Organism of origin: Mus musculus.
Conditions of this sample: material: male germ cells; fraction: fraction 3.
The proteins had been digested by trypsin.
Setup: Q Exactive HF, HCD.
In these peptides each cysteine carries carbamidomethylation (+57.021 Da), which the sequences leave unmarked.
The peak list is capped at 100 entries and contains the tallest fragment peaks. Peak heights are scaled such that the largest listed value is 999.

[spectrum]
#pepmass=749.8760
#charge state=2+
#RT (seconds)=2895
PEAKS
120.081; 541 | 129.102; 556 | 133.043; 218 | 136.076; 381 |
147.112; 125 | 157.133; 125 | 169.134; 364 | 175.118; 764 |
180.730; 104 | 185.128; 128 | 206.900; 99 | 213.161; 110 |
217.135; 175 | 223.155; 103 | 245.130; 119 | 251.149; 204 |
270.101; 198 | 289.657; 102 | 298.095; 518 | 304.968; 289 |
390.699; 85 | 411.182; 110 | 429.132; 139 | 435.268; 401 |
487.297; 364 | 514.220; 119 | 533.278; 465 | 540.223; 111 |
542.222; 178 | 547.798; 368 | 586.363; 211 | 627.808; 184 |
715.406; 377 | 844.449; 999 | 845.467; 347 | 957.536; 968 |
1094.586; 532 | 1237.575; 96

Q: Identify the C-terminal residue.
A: Arginine, R.

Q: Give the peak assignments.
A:
175.118 → y1
487.297 → y5
586.363 → y6
715.406 → y7
844.449 → y8
957.536 → y9
1094.586 → y10
547.798 → y10++
627.808 → y11++
245.130 → b2
542.222 → b4
217.135 → a2
157.133 → internal-LA-CO
185.128 → internal-LA
223.155 → internal-HL-CO
251.149 → internal-HL
270.101 → internal-CH-CO
298.095 → internal-CH
429.132 → internal-MCH
540.223 → internal-CHLE
133.043 → C(cam) immonium

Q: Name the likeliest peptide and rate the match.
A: IMCHLEEVGLAAR (0.99)